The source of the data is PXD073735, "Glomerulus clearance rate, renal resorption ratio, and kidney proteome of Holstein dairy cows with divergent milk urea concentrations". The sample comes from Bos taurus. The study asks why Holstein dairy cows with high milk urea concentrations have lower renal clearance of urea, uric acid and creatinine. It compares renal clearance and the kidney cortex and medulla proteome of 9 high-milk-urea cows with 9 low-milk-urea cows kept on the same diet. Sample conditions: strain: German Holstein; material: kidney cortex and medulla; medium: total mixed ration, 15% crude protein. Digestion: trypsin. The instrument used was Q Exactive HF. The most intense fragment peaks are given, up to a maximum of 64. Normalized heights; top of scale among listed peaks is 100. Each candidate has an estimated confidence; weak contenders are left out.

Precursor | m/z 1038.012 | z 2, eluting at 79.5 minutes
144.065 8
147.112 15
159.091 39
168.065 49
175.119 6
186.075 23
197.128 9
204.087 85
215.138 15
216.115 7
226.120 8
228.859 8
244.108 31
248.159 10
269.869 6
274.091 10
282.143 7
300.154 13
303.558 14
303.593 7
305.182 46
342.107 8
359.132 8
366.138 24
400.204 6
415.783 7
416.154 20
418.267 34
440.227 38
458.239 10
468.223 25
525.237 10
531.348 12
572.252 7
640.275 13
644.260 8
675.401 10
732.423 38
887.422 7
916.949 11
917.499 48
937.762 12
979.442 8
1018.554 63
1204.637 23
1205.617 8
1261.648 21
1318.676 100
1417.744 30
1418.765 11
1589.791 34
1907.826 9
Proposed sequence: EIGWGDVGGWTGQGGSILGTK
P(correct): 0.99
Share of listed intensity explained: 63%
Backbone bonds with an ion: 16 of 20
Residues whose order the peaks leave open: E1-I2, G5-D6, G12-Q13, G15-S16
Assignments:
* 147.112 = y(1)
* 248.159 = y(2)
* 305.182 = y(3)
* 418.267 = y(4)
* 531.348 = y(5)
* 675.401 = y(7)
* 732.423 = y(8)
* 917.499 = y(10)
* 1018.554 = y(11)
* 1204.637 = y(12)
* 1261.648 = y(13)
* 1318.676 = y(14)
* 1417.744 = y(15)
* 1589.791 = y(17)
* 916.949 = y(19)(2+)
* 300.154 = b(3)
* 282.143 = b(3)-18
* 468.223 = b(4)-18
* 525.237 = b(5)-18
* 640.275 = b(6)-18
* 215.138 = a(2)
* 216.115 = internal GW-28
* 244.108 = internal GW
* 359.132 = internal WGD
* 416.154 = internal GWGD
* 159.091 = imm W